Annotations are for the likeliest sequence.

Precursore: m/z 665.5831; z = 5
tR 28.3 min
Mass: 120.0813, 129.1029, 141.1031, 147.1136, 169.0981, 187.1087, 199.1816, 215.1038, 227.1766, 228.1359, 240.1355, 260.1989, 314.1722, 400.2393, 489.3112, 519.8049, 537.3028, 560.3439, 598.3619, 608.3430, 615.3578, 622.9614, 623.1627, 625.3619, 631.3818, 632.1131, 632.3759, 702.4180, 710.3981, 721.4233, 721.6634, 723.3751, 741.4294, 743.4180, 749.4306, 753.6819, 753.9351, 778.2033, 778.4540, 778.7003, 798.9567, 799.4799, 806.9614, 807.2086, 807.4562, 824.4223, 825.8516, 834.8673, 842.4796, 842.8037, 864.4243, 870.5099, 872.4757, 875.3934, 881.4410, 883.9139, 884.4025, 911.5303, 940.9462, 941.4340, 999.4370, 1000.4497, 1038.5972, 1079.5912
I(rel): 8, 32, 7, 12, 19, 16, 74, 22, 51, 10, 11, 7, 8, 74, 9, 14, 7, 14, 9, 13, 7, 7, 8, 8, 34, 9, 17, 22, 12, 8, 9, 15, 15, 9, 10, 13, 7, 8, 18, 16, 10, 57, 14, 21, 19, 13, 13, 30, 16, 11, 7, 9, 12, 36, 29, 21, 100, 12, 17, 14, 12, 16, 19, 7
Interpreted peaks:
147.11  y1
260.20  y2
489.31  y4
560.34  y5
631.38  y6
702.42  y7
799.48  y8
400.24  y8++
870.51  y9
1038.60  y11
519.80  y11++
741.43  y15++
872.48  y17++
710.40  y21+++
743.42  y22+++
215.10  b2
314.17  b3
911.53  b8
598.36  b11++
1079.59  b20++
842.48  b24+++
129.10  y1-H2O
537.30  b5-H2O
187.11  a2
240.14  int PAA
120.08  Imm-F
Plausible peptides:
1. VDVQLLKDGKVVASKFDTVDKPAAPAAATQLK [almost certain, 99%]
PTMs: none
Chemical formula: C149H251N39O46
Explained intensity: 39%
Bonds covered: 17 of 31
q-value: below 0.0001
Protein's organism: Methanococcus maripaludis
Precursor neutral mass: 3322.879 Da
Order taken from the database: V1-D2, Q4-D8, G9-K10, V12-K15, F16-D17, T18-D20, P22-A23, T29-Q30

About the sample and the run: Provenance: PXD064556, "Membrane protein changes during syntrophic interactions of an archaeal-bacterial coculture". Species listed for the study: Nitratidesulfovibrio vulgaris str. Hildenborough and Methanococcus maripaludis S2. Sample details: material: whole cells; medium: CCMA medium, anaerobic, 37 °C; time: stationary phase. Protein cleavage by trypsin. These are HCD spectra acquired on Orbitrap Exploris 480.